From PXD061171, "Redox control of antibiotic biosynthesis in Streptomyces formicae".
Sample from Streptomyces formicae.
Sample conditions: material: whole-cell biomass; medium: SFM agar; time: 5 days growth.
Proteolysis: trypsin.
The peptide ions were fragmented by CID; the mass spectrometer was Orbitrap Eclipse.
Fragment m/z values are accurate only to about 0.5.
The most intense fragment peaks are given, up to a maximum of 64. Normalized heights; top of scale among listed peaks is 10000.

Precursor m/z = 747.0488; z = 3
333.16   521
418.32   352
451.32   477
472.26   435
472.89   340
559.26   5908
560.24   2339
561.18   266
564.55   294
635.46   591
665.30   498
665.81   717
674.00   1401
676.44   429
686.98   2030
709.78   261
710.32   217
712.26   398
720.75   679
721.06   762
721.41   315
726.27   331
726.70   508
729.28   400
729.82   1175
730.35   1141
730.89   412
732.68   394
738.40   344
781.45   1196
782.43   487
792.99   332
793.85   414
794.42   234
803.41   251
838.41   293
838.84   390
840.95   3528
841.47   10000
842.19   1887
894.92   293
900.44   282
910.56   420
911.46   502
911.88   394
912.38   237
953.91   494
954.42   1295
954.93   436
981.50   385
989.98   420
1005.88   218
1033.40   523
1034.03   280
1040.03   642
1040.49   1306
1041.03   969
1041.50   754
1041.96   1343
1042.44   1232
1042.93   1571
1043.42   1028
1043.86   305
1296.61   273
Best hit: [TMTpro]-ITFDEAWELRDPEASR
Posterior probability: 99%
Modified residues: a TMTpro tag on the N-terminus
Chemical formula: C93[13C]7H152N24[15N]2O32
Monoisotopic mass: 2238.1242 Da
Precursor error: +0.2 ppm
Explained intensity: 35%
Bond coverage: 8 of 15
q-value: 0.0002
From protein: FtsK/SpoIIIE family protein, putative EssC component of Type VII secretion system (KY5_4642c, A0A291QD03)
Location: 1352-1367
Taxon: Streptomyces formicae
Neutral mass: 2238.125 Da
Order not fixed by the main ion series: T2-D4, W7-E8, L9-R10, P12-E13, A14-R16
Ions assigned:
- 559.26: y5+
- 840.95: b11++
- 560.24: y5+ isotope
- 674.00: y6+
- 954.42: b13++
- 781.45: b4+
- 729.82: y12++
- 333.16: y3+
- 911.46: y15++
- 665.30: y11++
- 782.43: b4+ isotope
- 472.26: y8++
- 910.56: b5+
- 981.50: b6+
- 418.32: b1+
- 1296.61: b8+